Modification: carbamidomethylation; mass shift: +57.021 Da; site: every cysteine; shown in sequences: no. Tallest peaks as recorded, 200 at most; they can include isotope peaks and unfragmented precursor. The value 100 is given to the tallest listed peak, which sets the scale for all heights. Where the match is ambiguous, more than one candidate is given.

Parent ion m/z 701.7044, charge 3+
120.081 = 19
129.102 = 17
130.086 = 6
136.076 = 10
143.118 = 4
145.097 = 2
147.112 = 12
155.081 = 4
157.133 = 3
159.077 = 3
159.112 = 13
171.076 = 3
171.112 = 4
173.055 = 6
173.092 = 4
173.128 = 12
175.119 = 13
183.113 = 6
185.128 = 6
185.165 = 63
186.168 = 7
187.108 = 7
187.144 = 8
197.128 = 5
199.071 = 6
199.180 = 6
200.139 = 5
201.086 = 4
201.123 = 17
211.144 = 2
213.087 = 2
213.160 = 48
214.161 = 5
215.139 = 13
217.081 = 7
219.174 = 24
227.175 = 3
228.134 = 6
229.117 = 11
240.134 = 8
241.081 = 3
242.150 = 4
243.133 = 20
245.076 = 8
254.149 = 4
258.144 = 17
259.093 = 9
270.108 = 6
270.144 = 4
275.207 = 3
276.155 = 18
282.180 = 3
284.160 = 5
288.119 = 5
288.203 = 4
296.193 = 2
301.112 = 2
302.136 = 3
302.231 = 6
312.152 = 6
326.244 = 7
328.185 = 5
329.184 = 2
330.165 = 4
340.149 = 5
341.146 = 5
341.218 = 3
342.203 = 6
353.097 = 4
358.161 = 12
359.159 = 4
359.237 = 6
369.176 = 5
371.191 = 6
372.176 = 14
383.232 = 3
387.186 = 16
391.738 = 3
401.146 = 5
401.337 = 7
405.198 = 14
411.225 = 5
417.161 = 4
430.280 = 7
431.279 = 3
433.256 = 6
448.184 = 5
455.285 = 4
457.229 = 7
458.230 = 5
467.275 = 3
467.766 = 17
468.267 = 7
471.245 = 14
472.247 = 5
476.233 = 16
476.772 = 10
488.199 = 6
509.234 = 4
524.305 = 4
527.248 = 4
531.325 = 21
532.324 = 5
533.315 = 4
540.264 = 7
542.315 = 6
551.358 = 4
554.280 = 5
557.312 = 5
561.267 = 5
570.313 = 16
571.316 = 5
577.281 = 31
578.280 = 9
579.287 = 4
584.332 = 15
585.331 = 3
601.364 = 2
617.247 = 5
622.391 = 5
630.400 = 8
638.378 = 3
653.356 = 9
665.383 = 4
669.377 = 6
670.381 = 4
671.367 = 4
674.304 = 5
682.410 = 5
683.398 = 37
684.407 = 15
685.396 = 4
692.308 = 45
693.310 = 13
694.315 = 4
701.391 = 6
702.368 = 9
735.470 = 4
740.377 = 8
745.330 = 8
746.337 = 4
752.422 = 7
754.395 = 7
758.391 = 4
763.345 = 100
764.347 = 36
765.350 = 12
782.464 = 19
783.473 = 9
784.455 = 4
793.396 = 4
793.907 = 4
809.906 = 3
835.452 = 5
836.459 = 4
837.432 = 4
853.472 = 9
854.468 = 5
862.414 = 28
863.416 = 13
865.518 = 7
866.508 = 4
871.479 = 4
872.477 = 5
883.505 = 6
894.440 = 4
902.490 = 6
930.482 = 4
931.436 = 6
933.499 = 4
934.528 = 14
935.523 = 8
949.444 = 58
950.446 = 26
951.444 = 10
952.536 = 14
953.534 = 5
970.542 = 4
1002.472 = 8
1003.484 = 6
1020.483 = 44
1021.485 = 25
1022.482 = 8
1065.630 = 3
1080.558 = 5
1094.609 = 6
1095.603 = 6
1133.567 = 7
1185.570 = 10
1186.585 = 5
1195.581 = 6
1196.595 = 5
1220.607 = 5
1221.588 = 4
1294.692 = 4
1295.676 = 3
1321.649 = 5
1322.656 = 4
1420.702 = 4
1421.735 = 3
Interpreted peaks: 147.112 y1 +K; 276.155 y2 +E; 405.198 y3 +E; 476.233 y4 +A; 577.281 y5 +T; 692.308 y6 +D; 763.345 y7 +A; 862.414 y8 +V; 949.444 y9 +S; 1020.483 y10 +A; 1133.567 y11 +I; 1220.607 y12 +S; 1321.649 y13 +T; 1420.702 y14 +V; 213.160 b2 +LV; 326.244 b3 +L; 455.285 b4 +E; 584.332 b5 +Q[Deamidated]; 683.398 b6 +V; 782.464 b7 +V; 883.505 b8 +T; 970.542 b9 +S; 129.102 y1-H2O; 130.086 y1-NH3; 258.144 y2-H2O; 387.186 y3-H2O; 674.304 y6-H2O; 745.330 y7-H2O; 931.436 y9-H2O; 1002.472 y10-H2O; 665.383 b6-H2O; 952.536 b9-H2O; 185.165 a2; 143.118 int VA-CO; 145.097 int TA-CO; 155.081 int TA-H2O; 157.133 int IA-CO; 159.077 int AS; 159.112 int SV-CO; 171.112 int VA; 173.092 int TA; 173.128 int VT-CO; 183.113 int VT-H2O; 185.128 int IA; 187.108 int SV; 199.071 int DT-H2O; 201.086 int AE; 201.123 int VT; 215.139 int LE-CO; 217.081 int DT; 229.117 int Q[Deamidated]V; 241.081 int EQ[Deamidated]-H2O; 243.133 int LE; 259.093 int EQ[Deamidated]; 270.108 int ADT-H2O; 288.119 int ADT; 302.136 int TAE; 328.185 int Q[Deamidated]VV; 329.184 int ASVA; 340.149 int EQ[Deamidated]V-H2O; 342.203 int VLE; 358.161 int EQ[Deamidated]V; 372.176 int LEQ[Deamidated]; 417.161 int DTAE; 457.229 int EQ[Deamidated]VV; 471.245 int VLEQ[Deamidated]; 186.168 a2+i; 214.161 b2+i; 472.247 int VLEQ[Deamidated]+i; 578.280 y5+i; 579.287 y5+2i; 585.331 b5+i; 684.407 b6+i; 693.310 y6+i; 694.315 y6+2i; 746.337 y7-H2O+i; 764.347 y7+i; 765.350 y7+2i; 783.473 b7+i; 863.416 y8+i; 950.446 y9+i; 951.444 y9+2i; 953.534 b9-H2O+i; 1003.484 y10-H2O+i; 1021.485 y10+i; 1022.482 y10+2i; 1322.656 y13+i
Likeliest peptide: LVLEQ[Deamidated]VVTSIASVADTAEEK
Estimated probability: 0.99
Modified residues: deamidation on Q5
Calculated monoisotopic mass: 2102.0994 Da
Source protein: Importin-5 (IPO5, O00410)
Position in protein: 507-526
Order not shown by the fragments: L1-V2

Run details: Organism: Homo sapiens. Sample details: run type: fraction series; strain: HEK293; material: cells; dose: 250 µg peptide; fraction: 02. The digestion used trypsin. Fragmentation technique: HCD.